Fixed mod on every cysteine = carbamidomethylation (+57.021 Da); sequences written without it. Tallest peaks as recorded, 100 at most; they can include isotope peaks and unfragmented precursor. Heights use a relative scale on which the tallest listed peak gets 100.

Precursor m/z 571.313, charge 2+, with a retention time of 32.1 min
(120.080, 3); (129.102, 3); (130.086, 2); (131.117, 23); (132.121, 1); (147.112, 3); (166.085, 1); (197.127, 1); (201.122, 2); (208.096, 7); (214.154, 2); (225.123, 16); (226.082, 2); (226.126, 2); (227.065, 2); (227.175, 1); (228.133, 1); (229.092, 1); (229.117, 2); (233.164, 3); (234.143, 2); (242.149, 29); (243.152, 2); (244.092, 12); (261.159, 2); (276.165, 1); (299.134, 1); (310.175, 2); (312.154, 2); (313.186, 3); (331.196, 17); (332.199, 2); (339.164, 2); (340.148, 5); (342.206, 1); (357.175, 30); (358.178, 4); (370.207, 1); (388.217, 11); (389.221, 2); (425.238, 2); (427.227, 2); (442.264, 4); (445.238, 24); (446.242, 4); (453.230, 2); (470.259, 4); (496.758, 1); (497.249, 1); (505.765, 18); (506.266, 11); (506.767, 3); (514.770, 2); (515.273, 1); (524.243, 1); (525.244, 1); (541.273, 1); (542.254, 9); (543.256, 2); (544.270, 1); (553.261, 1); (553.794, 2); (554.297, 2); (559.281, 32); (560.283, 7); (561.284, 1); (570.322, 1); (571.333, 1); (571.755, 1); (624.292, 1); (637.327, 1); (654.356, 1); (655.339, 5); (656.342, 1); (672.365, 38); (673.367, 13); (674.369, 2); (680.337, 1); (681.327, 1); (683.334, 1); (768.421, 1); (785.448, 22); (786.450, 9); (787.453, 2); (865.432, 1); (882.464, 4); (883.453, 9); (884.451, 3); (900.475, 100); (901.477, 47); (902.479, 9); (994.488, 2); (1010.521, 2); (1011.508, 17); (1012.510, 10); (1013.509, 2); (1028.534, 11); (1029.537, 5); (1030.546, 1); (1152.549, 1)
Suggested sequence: IQDILNGGPSK [near certain, 99%]
Calculated mass: 1140.6139 Da; Explained intensity: 88%; Backbone bonds with an ion: 10 of 10; Source protein: Uridine-cytidine kinase 2 (UCK2, Q9BZX2); Protein positions: 225-235; Precursor neutral mass: 1140.611 Da
Matched peaks:
- 147.11: y1
- 234.14: y2
- 331.20: y3
- 388.22: y4
- 445.24: y5
- 559.28: y6
- 672.37: y7
- 785.45: y8
- 900.48: y9
- 1028.53: y10
- 514.77: y10²⁺
- 242.15: b2
- 357.18: b3
- 470.26: b4
- 129.10: y1-H2O
- 130.09: y1-NH3
- 313.19: y3-H2O
- 370.21: y4-H2O
- 427.23: y5-H2O
- 541.27: y6-H2O
- 542.25: y6-NH3
- 654.36: y7-H2O
- 655.34: y7-NH3
- 768.42: y8-NH3
- 882.46: y9-H2O
- 883.45: y9-NH3
- 1010.52: y10-H2O
- 1011.51: y10-NH3
- 505.77: y10-H2O²⁺
- 225.12: b2-NH3
- 339.16: b3-H2O
- 340.15: b3-NH3
- 453.23: b4-NH3
- 214.15: a2
- 442.26: a4
- 201.12: internal DI-CO
- 227.18: internal IL
- 228.13: internal LN
- 229.09: internal NGG
- 229.12: internal DI
- 244.09: internal QD
- 299.13: internal GGPS
- 226.13: b2-NH3+i
- 243.15: b2+i
- 332.20: y3+i
- 358.18: b3+i
- 389.22: y4+i
- 446.24: y5+i
- 506.27: y10-H2O²⁺+i
- 506.77: y10-H2O²⁺+2i
- 515.27: y10²⁺+i
- 543.26: y6-NH3+i
- 560.28: y6+i
- 561.28: y6+2i
- 656.34: y7-NH3+i
- 673.37: y7+i
- 674.37: y7+2i
- 786.45: y8+i
- 787.45: y8+2i
- 884.45: y9-NH3+i
- 901.48: y9+i
- 902.48: y9+2i
- 1012.51: y10-NH3+i
- 1013.51: y10-NH3+2i
- 1029.54: y10+i
- 1030.55: y10+2i

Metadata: The sample derives from Homo sapiens. MS/MS fragmentation: HCD.